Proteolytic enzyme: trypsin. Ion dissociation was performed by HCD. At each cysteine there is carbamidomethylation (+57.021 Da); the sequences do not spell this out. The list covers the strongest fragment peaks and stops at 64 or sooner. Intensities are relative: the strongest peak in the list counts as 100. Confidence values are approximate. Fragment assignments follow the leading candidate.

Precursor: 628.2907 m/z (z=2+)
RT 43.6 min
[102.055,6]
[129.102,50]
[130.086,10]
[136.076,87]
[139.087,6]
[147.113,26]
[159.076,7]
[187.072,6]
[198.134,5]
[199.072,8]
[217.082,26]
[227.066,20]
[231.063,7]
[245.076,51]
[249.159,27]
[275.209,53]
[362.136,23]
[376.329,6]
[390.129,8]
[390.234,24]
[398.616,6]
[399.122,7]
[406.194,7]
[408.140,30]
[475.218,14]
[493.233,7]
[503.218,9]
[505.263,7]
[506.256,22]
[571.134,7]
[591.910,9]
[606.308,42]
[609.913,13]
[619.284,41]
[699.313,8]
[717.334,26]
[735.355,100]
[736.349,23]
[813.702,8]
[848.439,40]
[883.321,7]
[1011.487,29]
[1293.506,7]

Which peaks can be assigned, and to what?
147.11 y1 | 275.21 y2 | 390.23 y3 | 505.26 y4 | 606.31 y5 | 735.36 y6 | 848.44 y7 | 1011.49 y8 | 506.26 y8 2+ | 245.08 b2 | 408.14 b3 | 129.10 y1-H2O | 130.09 y1-NH3 | 717.33 y6-H2O | 227.07 b2-H2O | 390.13 b3-H2O | 503.22 b4-H2O | 102.06 a1 | 217.08 a2 | 619.28 prec-H2O 2+ | 231.06 DD internal | 136.08 imm Y

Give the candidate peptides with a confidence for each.
EDYIETDDKK
Estimated confidence: almost certain

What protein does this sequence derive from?
Serine/threonine-protein kinase LMTK2 (LMTK2, Q8IWU2), residues 293 to 302.